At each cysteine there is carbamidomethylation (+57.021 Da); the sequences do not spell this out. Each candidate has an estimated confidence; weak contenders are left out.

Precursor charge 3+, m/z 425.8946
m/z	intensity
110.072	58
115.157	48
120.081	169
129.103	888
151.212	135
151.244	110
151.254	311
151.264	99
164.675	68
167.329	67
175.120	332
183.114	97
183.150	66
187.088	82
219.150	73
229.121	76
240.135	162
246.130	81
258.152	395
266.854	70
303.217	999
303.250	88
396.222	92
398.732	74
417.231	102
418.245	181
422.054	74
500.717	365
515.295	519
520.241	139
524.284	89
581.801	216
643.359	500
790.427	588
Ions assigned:
  120.081 immonium F
  175.120 y1+
  229.121 b2+
  258.152 y4++
  303.217 y2+
  418.245 y3+
  515.295 y4+
  520.241 int. DEKF
  524.284 y9++
  581.801 y10++
  643.359 y6+
  790.427 y7+
Interpretation: LDEKFGAPDKR
Confidence in the match: secure
Mods: none; Elemental formula: C56H90N16O18; Theoretical neutral mass: 1274.6619 Da; Precursor mass error: +0.1 ppm; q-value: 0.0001; Taxon: Homo sapiens

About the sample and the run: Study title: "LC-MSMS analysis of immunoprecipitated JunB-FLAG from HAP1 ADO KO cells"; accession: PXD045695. This sample is of Homo sapiens origin. Experimental condition: strain: HAP1; material: cells; genotype: ADO knockout, transfected with JUNB-FLAG plasmid; health: chronic myelogenous leukemia derived cell line; treatment: non-targeting control siRNA; dose: 25 nM siRNA; medium: IMDM; extract: JUNB-FLAG immunoprecipitation (Flag-Trap), Arg-C digest. Note that the data were acquired on Orbitrap Eclipse with HCD fragmentation.